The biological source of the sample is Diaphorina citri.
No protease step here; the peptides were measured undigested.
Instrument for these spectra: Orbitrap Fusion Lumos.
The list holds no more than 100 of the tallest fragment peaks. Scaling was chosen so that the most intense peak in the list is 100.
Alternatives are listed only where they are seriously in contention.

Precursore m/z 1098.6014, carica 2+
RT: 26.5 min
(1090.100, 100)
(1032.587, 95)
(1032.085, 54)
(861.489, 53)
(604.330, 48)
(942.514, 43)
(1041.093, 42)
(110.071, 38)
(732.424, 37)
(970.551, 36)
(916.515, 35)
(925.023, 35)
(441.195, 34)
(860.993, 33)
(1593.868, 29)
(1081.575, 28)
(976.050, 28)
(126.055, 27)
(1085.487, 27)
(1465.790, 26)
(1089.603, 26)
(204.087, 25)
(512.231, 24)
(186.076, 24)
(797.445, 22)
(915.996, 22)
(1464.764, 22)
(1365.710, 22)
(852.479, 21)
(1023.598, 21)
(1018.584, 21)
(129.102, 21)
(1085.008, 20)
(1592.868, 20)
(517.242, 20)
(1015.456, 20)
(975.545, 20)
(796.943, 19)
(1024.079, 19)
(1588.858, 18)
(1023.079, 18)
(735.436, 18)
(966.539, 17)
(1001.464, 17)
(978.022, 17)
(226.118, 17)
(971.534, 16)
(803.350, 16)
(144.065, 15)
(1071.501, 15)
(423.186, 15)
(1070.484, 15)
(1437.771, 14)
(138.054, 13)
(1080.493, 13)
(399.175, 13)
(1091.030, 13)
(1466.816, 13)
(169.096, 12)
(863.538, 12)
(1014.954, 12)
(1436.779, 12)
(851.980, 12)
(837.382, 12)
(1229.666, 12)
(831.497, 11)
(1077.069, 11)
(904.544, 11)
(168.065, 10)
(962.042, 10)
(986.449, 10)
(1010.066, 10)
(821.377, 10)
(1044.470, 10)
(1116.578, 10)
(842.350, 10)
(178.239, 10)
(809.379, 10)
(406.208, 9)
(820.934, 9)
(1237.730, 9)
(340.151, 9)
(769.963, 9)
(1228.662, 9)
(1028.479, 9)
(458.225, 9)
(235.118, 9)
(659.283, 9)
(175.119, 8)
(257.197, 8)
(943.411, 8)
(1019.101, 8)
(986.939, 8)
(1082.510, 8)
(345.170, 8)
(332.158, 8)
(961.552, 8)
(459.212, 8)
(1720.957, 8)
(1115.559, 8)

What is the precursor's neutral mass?
2195.188 Da, obtained as 2 × (m/z − 1.00728).

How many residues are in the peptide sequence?
Residue count: 19.

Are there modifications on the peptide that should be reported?
Yes, it is modified: acetylation on the N-terminus.

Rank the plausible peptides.
[+42.0106]-VDTTAEATKRLHVKKQTLD
Probability correct: 99%

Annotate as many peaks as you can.
immonium H (110.071), internal-KK (257.197), b3-H2O (340.151), b4-H2O (441.195), y4-H2O (458.225), b4 (459.212), b5-H2O (512.231), y5 (604.330), b6 (659.283), y6 (732.424), b14++ (796.943), b14++ 13C (797.445), y7 (831.497), b15-H2O++ (851.980), b15-NH3++ (852.479), b15++ (860.993), b15++ 13C (861.489), b16-H2O++ (915.996), b16-NH3++ (916.515), b16++ (925.023), y17-H2O++ (961.552), y17-NH3++ (962.042), b17-H2O++ (966.539), y17++ (970.551), b17++ (975.545), b17++ 13C (976.050), b18-H2O++ (1023.079), b18++ (1032.085), b18++ 13C (1032.587), prec-H2O++ (1089.603), prec-NH3++ (1090.100), b10 (1115.559), b11 (1228.662), b11 13C (1229.666), y10 (1237.730), b12 (1365.710), a13 (1436.779), a13 13C (1437.771), b13 (1464.764), b14 (1592.868), b14 13C (1593.868), b15 (1720.957)